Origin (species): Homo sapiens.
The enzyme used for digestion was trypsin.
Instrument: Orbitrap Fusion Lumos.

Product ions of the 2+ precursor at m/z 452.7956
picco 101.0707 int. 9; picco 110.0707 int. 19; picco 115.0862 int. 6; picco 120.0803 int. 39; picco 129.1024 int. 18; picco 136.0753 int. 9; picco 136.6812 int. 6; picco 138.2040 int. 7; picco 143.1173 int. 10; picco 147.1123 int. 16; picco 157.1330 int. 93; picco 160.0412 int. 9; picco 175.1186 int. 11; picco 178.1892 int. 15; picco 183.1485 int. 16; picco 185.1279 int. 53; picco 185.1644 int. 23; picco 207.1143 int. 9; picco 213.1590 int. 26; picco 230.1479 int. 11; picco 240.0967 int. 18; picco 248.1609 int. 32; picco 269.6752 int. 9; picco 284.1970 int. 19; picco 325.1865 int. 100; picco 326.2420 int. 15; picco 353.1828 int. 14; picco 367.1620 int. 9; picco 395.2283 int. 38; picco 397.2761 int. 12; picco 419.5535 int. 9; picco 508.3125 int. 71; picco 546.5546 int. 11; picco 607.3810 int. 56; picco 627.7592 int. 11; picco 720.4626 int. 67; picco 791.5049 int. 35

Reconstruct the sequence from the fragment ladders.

Since the precursor at m/z 452.7956 has charge 2+, its neutral mass is 903.577 Da.

The y-ion series, read from the C-terminus, with a start of 19.018 (water plus a proton):
y1 147.1123: +128.0945 = K
y2 248.1609: +101.0486 = T
y3 395.2283: +147.0674 = F
y4 508.3125: +113.0842 = L/I
y5 607.3810: +99.0685 = V
y6 720.4626: +113.0816 = L/I
y7 791.5049: +71.0423 = A
What is left from the last y ion to MH+: 113.08 = L/I

b series, reading in from the N-terminus, initial value a proton (1.007):
b2 185.1279: +184.1206 = a mass that would fit A + L/I
b4 397.2761: +212.1482 = a mass that would fit L/I + V

The spectrum is assigned to LAIVLFTK, calculated mass 903.579 Da. The mass differences alone cannot distinguish L from I.

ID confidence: 0.99
Annotated peaks: 157.1330 a_2, 508.3125 y_4, 720.4626 y_6, 607.3810 y_5, 185.1279 b_2, 120.0803 immonium F, 395.2283 y_3, 791.5049 y_7, 248.1609 y_2, 213.1590 int(IV), 185.1644 int(IV-CO), 284.1970 int(AIV), 129.1024 y_1-H2O, 147.1123 y_1, 326.2420 int(IVL), 397.2761 b_4, 230.1479 y_2-H2O